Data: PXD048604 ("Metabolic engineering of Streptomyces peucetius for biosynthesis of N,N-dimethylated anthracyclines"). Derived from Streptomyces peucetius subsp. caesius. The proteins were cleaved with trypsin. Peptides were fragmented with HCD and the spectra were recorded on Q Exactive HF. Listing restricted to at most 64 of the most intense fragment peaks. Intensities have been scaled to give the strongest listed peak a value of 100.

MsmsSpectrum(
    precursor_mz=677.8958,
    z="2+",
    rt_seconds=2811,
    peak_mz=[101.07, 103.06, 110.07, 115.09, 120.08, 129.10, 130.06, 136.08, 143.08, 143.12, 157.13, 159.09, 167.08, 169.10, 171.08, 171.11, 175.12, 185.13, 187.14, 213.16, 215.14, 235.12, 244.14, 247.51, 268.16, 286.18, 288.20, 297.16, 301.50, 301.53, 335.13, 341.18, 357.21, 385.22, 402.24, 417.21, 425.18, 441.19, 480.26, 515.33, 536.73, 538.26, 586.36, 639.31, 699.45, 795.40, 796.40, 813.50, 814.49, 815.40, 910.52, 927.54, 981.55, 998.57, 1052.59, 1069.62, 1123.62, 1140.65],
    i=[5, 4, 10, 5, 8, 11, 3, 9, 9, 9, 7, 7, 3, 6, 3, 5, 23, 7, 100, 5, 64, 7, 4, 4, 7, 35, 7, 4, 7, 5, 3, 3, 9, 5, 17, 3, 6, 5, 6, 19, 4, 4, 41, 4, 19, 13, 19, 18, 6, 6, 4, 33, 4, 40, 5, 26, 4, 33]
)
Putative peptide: TLAAANNLALNLR, 0.99
Chemical formula: C58H103N19O18 | Theoretical neutral mass: 1353.7728 Da | Precursor error: +3.1 ppm | Intensity explained: 73% | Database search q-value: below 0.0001 | Protein match: FxSxx-COOH system tetratricopeptide repeat protein (fxsT, A0ABY6I2X8) | Protein positions: 1001-1013 | Taxon: Streptomyces peucetius | Observed mass: 1353.777 Da
Fragment ions: 175.12 -> y1 | 288.20 -> y2 | 402.24 -> y3 | 515.33 -> y4 | 586.36 -> y5 | 699.45 -> y6 | 813.50 -> y7 | 927.54 -> y8 | 998.57 -> y9 | 1069.62 -> y10 | 1140.65 -> y11 | 215.14 -> b2 | 286.18 -> b3 | 357.21 -> b4 | 385.22 -> y3-NH3 | 910.52 -> y8-NH3 | 981.55 -> y9-NH3 | 1052.59 -> y10-NH3 | 1123.62 -> y11-NH3 | 268.16 -> b3-H2O | 639.31 -> b7-NH3 | 187.14 -> a2 | 115.09 -> internal AA-CO | 143.08 -> internal AA | 157.13 -> internal LA-CO | 185.13 -> internal LA